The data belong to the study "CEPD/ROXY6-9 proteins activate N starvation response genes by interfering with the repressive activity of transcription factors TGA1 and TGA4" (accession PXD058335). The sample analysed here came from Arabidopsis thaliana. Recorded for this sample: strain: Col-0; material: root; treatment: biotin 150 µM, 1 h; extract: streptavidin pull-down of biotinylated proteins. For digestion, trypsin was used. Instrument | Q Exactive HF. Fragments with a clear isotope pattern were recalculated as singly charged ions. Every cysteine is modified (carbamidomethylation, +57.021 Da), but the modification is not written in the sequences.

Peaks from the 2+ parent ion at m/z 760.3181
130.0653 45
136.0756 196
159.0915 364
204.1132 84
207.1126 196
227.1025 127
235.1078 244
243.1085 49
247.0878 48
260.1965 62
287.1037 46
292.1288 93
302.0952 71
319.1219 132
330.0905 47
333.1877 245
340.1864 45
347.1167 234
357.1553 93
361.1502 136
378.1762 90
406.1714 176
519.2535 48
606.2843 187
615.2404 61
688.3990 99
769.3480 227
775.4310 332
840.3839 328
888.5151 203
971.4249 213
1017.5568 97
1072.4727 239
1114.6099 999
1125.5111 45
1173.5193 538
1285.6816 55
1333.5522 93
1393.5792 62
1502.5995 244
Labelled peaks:
136.0756,imm Y
159.0915,imm W
207.1126,AY-CO internal
235.1078,AY internal
319.1219,a2
333.1877,y3
347.1167,b2
519.2535,y5
606.2843,y6
769.3480,y7
840.3839,y8
971.4249,y9
1072.4727,y10
1173.5193,y11
1333.5522,y12
Peptide: WCTTMAYSADGTR - confident
Modified residues: only the fixed ones
Molecular formula: C63H94N18O22S2
Calculated monoisotopic mass: 1518.6231 Da
Precursor mass error: -1.0 ppm
Observed mass: 1518.622 Da